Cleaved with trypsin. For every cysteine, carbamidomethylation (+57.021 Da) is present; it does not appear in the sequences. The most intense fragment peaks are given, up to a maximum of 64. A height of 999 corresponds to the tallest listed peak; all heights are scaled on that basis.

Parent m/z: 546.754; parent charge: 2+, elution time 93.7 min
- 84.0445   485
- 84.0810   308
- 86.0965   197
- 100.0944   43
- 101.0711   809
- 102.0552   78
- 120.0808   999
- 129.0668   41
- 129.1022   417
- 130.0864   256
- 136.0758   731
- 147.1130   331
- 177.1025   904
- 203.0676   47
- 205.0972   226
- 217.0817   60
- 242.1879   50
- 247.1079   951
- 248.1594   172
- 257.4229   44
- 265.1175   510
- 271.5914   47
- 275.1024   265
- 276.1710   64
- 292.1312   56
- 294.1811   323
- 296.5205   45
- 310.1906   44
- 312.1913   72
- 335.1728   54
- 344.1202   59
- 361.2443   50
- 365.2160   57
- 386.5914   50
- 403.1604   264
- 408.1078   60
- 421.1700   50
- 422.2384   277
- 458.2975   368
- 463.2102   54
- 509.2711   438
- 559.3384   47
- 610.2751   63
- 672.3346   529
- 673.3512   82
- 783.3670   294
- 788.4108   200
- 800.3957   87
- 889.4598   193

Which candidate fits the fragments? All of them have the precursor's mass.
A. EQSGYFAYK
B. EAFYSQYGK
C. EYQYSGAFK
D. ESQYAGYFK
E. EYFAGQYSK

The answer is EYQYSGAFK, option C. The b and y ion matches total 1 for A, 1 for B, 8 for C, 3 for D and 2 for E.

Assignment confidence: 99%
Labelled peaks:
  84.0445 E-H2O immonium
  84.0810 K-NH3 immonium
  101.0711 Q immonium
  102.0552 a1
  120.0808 F immonium
  129.0668 int(GA)
  129.1022 y1-H2O
  130.0864 y1-NH3
  136.0758 Y immonium
  147.1130 y1
  265.1175 a2
  275.1024 b2-H2O
  276.1710 y2-H2O
  292.1312 int(YQ)
  294.1811 y2
  365.2160 y3
  403.1604 b3-H2O
  421.1700 b3
  422.2384 y4
  509.2711 y5
  672.3346 y6
  783.3670 y7-NH3
  800.3957 y7
Looks chimeric with: GFTDNTPLTK (2+), giving b2 205.0972, y2 248.1594, y3 361.2443, y4 458.2975, y7 788.4108, y8 889.4598